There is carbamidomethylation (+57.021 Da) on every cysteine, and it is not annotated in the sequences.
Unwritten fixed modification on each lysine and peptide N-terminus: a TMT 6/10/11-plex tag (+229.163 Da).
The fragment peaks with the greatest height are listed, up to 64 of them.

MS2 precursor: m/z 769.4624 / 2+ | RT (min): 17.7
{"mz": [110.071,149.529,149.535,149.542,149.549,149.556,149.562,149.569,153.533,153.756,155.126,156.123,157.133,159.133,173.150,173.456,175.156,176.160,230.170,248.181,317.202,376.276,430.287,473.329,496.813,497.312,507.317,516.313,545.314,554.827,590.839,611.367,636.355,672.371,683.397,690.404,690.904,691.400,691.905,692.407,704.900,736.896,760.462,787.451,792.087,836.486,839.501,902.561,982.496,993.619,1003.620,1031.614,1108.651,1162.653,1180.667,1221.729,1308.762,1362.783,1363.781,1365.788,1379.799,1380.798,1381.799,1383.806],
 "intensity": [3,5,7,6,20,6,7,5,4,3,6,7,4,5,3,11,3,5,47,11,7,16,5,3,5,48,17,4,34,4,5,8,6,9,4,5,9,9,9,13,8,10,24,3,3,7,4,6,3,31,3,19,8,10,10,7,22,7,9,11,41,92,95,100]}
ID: SLDKEMK
Chance of being right: 0.99
Mods: only the fixed ones
Mass error: -3.3 ppm
Share of listed intensity explained: 32%
Bond coverage: 6 of 6
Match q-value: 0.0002
Protein's organism: Homo sapiens
Residues whose order the peaks leave open: none
Explained peaks:
497.31  y4++
230.17  intact tag
545.31  b3
993.62  y4
760.46  parent-H2O++
1031.61  b5
507.32  y2
376.28  y1
1162.65  b6
611.37  y6++
1108.65  y5
1221.73  y6
317.20  b1
636.36  y3
430.29  b2
554.83  y5++
516.31  b5++
1003.62  a5

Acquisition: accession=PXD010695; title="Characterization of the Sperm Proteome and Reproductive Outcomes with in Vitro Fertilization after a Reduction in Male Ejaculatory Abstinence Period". Material from Homo sapiens was analysed. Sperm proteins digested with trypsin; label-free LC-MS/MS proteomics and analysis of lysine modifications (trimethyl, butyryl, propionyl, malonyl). Sample details: material: sperm from semen; clinical group: normal. The digestion used trypsin. The mass spectrometer used was Orbitrap Fusion, with HCD as the fragmentation method.